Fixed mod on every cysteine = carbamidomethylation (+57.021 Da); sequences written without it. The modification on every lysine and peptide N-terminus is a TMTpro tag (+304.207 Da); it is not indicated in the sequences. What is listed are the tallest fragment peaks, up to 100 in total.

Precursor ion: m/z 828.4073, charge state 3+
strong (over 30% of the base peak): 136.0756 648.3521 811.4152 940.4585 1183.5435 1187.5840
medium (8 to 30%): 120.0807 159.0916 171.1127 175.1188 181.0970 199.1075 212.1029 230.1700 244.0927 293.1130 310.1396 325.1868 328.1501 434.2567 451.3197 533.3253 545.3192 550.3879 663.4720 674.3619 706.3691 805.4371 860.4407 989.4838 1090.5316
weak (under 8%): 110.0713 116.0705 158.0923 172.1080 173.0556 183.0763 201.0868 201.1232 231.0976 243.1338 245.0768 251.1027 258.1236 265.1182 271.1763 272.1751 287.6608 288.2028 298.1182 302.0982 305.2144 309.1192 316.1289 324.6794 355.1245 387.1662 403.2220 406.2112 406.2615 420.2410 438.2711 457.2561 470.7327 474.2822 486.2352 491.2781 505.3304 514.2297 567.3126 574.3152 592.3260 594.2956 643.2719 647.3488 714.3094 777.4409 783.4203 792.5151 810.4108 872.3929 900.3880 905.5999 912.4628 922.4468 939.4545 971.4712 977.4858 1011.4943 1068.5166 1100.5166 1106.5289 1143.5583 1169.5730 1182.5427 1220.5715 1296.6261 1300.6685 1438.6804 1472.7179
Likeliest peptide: EVDYEAGDIPTEWEAWIR, probability 0.99
Chemical formula: C107[13C]7H164N24[15N]2O36; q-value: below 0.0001; Protein's organism: Homo sapiens
Peak annotations:
136.08	imm Y
158.09	y1-NH3
159.09	imm W
171.11	int(PT-CO)
173.06	int(GD)
175.12	y1
181.10	int(PT-H2O)
183.08	int(EA-H2O)
199.11	int(PT)
201.09	int(EA)
231.10	int(TE)
244.09	int(AGD)
258.12	int(AW)
265.12	int(YE-CO)
271.18	y2-NH3
288.20	y2
293.11	int(YE)
298.12	int(EW-H2O)
305.21	whole tag
310.14	int(PTE-H2O)
316.13	int(EW)
328.15	int(PTE)
387.17	int(WEA)
406.26	a1
434.26	b1
457.26	y3-NH3
474.28	y3
486.24	y7-H2O++
505.33	a2
514.23	int(PTEW)
533.33	b2
545.32	y4
594.30	y9++
643.27	int(PTEWE)
648.35	b3
674.36	y5
714.31	int(PTEWEA)
783.42	a4
811.42	b4
860.44	y6
912.46	a5
922.45	b5-H2O
940.46	b5
971.47	y7-H2O
989.48	y7
1011.49	b6
1068.52	b7
1090.53	y8
1169.57	y9-H2O
1183.54	b8
1187.58	y9
1296.63	b9
1300.67	y10
1472.72	y12
Likely interfering peptide: DATNVGDEGGFAPNILENSEALELVK, charge 4, m/z 828.44; its peaks: y1 451.32, b2 491.28, y2 550.39, b3 592.33, y3 663.47, b4 706.37, y4 792.52, b5 805.44, y5 905.60, b7 977.49, b8 1106.53, b10 1220.57, b12 1438.68

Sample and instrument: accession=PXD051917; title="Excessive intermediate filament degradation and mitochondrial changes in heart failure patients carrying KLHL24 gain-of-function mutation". The sample is from Homo sapiens. Peptides were produced with trypsin as the protease. Data were collected with HCD fragmentation on Orbitrap Exploris 480.